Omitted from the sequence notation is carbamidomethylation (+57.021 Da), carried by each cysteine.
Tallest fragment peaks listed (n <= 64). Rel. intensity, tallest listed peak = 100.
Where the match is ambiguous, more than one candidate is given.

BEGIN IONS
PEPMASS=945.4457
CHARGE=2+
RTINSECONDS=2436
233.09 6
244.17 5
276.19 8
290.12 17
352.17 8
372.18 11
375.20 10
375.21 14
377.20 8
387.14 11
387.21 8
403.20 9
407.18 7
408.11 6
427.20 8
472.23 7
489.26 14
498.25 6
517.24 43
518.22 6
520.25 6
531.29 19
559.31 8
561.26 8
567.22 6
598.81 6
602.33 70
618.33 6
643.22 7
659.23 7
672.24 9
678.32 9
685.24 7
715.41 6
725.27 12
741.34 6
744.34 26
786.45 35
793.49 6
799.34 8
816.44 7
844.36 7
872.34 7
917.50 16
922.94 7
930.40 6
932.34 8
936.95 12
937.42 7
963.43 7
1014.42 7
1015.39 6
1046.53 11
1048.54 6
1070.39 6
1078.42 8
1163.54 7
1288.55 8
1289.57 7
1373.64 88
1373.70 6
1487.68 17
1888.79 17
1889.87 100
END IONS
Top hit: MTGINPDDEMAIAENLR 99%
Chemical formula: C77H128N22O29S2
Calculated monoisotopic mass: 1888.8659 Da
Precursor mass error: +5.8 ppm
Share of listed intensity explained: 60%
Cleavages seen: 10 of 16
Precursor neutral mass: 1888.877 Da
Residues whose order the peaks leave open: M1-T2, P6-D8, E14-R17
Peak labels: [(1889.87, "p"), (1373.64, "y12"), (602.33, "y5"), (517.24, "b5"), (786.45, "y7"), (744.34, "y13²⁺"), (531.29, "y4"), (290.12, "b3"), (1487.68, "y13"), (917.50, "y8"), (936.95, "p-NH3²⁺"), (1046.53, "y9"), (403.20, "b4"), (678.32, "y12-H2O²⁺"), (387.21, "int(MAIA)"), (1288.55, "b12"), (844.36, "b8"), (659.23, "int(PDDEMA)"), (233.09, "b2"), (715.41, "y6")]

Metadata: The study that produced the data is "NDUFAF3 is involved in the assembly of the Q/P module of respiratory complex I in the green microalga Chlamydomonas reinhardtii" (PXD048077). Biological source: Chlamydomonas reinhardtii. The study asks how mitochondrial complex I, including the ferredoxin bridge and carbonic anhydrase domain, is assembled in Chlamydomonas reinhardtii, focusing on the assembly factor NDUFAF3. Mitochondria from a strain with C-terminally 3xFLAG-tagged NDUFAF3 were used for anti-FLAG immunoprecipitations, compared with wild-type mitochondria. Protein G immunoprecipitations with or without TYKY antibodies were also run, and interacting proteins were identified by mass spectrometry. Recorded for this sample: material: purified mitochondria; extract: immunoprecipitation eluate. Proteins were cut into peptides with trypsin. Spectra from Q Exactive.